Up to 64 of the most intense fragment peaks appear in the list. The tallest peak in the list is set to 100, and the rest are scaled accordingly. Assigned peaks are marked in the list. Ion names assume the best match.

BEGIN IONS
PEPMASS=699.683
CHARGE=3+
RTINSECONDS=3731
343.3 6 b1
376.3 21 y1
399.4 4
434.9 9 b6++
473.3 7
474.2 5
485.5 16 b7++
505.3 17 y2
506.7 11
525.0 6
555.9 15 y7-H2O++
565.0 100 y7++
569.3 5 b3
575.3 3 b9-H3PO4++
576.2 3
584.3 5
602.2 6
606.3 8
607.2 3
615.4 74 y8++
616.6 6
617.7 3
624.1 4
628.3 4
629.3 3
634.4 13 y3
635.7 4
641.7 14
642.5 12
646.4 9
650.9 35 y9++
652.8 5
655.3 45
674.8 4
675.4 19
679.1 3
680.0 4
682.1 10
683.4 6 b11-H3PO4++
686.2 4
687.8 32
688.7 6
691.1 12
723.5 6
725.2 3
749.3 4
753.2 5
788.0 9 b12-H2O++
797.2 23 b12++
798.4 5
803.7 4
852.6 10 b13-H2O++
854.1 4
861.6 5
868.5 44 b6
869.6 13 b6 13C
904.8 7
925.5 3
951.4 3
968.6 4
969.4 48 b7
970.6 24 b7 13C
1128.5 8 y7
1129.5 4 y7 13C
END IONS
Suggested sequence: [TMT6plex]-LPEEVATPT[Phospho]TDEEK[TMT6plex]
Estimated confidence: 55%
Also possible: [TMT6plex]-LPEEVATPTT[Phospho]DEEK[TMT6plex] (prob. 45%)
Protein match: DNA-directed RNA polymerase I subunit RPA1 (POLR1A, O95602); Position in protein: 351-364; Measured neutral mass: 2096.027 Da

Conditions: This sample is of Homo sapiens origin. Digestion of the proteins employed trypsin. The peptide ions were fragmented by CID; the mass spectrometer was Orbitrap Fusion Lumos. Fragment m/z values are accurate only to about 0.5.